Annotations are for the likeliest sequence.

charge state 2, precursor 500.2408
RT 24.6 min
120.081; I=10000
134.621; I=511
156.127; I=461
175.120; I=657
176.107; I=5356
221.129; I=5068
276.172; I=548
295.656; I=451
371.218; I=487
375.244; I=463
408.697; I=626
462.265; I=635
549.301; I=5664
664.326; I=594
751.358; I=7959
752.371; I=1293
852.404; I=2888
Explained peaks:
mz,ion
175.12,y1 +R
462.27,y4 +SVT
549.30,y5 +S
664.33,y6 +D
751.36,y7 +S
852.40,y8 +T
221.13,a2
120.08,imm(F)
Call: FTSDSSVTR
Assignment confidence: confident
Error: +0.2 ppm
Matched intensity: 77%
Cleavages seen: 6 of 8
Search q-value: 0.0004
Protein's organism: Homo sapiens
Neutral mass: 998.467 Da
Order taken from the database: S6-T8

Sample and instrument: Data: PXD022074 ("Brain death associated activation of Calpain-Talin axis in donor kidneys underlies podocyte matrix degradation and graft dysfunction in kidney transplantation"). Species: Homo sapiens. Protein cleavage by trypsin. The instrument was Q Exactive HF.